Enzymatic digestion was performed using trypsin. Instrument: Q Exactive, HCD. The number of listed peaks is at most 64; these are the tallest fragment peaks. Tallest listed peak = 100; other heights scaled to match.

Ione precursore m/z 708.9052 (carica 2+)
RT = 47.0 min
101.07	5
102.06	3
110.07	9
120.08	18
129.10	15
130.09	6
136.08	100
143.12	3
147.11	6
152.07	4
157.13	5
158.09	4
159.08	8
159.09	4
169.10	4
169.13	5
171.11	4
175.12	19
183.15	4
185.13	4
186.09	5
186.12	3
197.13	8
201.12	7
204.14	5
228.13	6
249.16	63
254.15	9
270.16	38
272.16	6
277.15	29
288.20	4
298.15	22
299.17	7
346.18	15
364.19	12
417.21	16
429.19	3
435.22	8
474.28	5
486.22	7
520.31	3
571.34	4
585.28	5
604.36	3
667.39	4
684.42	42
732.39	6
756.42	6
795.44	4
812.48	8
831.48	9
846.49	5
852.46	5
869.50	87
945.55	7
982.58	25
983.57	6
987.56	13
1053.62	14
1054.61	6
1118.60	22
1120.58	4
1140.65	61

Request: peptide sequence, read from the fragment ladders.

Precursor m/z 708.9052, charge 2+, neutral mass 1415.796 Da.

In the y series, reading runs from the C-terminus and begins at water plus a proton (19.018):
y1 175.12: +156.10 = R
y2 288.20: +113.08 = L/I
y3 474.28: +186.08 = W
y5 684.42: +210.14 = perhaps L/I + P (order unknown)
y6 812.48: +128.06 = Q
y7 869.50: +57.02 = G
y8 982.58: +113.08 = L/I
y9 1053.62: +71.04 = A
y10 1140.65: +87.03 = S
From the last y ion up to MH+: 276.15 = perhaps L/I + Y (order unknown)

Stepping through the b ions from the N-terminus, beginning from a proton (1.007):
b2 277.15: +276.14 = perhaps L/I + Y (order unknown)
b3 364.19: +87.04 = S
b4 435.22: +71.03 = A

Partial sequence: {276.14}SALGQ{210.14}WLR. Each L may be isoleucine.

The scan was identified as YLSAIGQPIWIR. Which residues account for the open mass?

276.14 = YL (calculated 276.147)
210.14 = PI (calculated 210.137)
Peptide mass: 1415.793 Da (calculated).

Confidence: 0.99
Annotated peaks: imm. Q (101.07), imm. Y (136.08), internal-IG-CO (143.12), internal-AI-CO (157.13), y1-NH3 (158.09), internal-SA (159.08), imm. W (159.09), internal-IG (171.11), y1 (175.12), internal-AI (185.13), internal-GQ (186.09), internal-LS (201.12), a2 (249.16), internal-LSA-H2O (254.15), internal-LSA (272.16), b2 (277.15), y2 (288.20), internal-IGQ (299.17), b3-H2O (346.18), b3 (364.19), b4-H2O (417.21), b4 (435.22), y3 (474.28), y5-NH3 (667.39), y5 (684.42), y6-NH3 (795.44), y6 (812.48), y7 (869.50), y8 (982.58), y9 (1053.62), y10 (1140.65)